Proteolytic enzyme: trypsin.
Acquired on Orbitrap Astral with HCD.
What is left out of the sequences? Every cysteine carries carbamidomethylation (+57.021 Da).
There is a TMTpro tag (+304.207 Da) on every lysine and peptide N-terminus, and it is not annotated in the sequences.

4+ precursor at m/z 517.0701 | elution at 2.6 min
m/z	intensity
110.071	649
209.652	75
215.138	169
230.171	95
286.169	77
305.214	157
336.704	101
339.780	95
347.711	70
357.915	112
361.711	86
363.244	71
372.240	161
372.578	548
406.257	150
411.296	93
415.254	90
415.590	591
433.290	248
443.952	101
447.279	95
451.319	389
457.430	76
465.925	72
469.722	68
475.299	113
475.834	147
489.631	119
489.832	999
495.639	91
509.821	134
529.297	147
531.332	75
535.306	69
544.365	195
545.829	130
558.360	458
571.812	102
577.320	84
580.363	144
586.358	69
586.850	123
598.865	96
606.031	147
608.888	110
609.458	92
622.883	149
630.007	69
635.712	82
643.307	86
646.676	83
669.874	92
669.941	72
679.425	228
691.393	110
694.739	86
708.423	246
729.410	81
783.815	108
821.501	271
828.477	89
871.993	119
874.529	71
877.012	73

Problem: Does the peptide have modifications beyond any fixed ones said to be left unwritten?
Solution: No modification to report.

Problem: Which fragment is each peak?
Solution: 451.319 = y1 +K; 580.363 = y2 +E; 708.423 = y3 +Q; 821.501 = y4 +L; 433.290 = b2 2+ +QK; 489.832 = b3 2+ +L; 558.360 = b4 2+ +H; 372.578 = b4 3+; 622.883 = b5 2+ +E; 415.590 = b5 3+; 679.425 = b6 2+ +L; 691.393 = y3-NH3; 535.306 = y6-H2O 2+; 110.071 = imm H; 305.214 = tag ion

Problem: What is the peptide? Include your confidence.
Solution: QKLHELQEK
Confidence: near certain

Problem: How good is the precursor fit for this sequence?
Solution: Expected m/z 517.0701; deviation 0.0 ppm.

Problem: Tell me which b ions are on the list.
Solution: b2, b3, b4, b5 and b6.

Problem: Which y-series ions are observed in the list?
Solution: y1, y2, y3 and y4.

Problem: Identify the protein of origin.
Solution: Apolipoprotein A-I (APOA1, P02647), residues 156 to 164.